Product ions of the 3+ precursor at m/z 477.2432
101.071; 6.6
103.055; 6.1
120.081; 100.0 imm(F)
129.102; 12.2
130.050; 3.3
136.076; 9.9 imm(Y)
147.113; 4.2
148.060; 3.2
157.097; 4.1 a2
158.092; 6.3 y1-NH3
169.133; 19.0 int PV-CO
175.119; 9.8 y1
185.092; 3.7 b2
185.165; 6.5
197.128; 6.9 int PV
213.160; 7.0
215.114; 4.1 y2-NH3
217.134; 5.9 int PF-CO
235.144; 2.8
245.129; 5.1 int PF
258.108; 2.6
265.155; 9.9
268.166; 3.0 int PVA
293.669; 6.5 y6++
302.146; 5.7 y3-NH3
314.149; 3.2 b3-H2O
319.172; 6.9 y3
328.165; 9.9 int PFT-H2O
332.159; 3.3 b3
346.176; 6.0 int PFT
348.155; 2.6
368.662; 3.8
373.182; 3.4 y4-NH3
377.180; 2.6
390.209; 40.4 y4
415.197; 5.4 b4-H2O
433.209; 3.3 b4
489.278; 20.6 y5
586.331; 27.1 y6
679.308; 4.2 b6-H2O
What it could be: {"SPFTYTFPVASGR": "secure"}
Formula: C67H96N16O19
Monoisotopic mass: 1428.7038 Da
Bond coverage: 8 of 12
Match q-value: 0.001
Measured neutral mass: 1428.708 Da
Order taken from the database: S1-P2, Y5-F7, S11-G12

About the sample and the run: The biological source of the sample is Arabidopsis thaliana. The peptides result from digestion with trypsin. Peptides were fragmented with HCD and the spectra were recorded on Q Exactive Plus.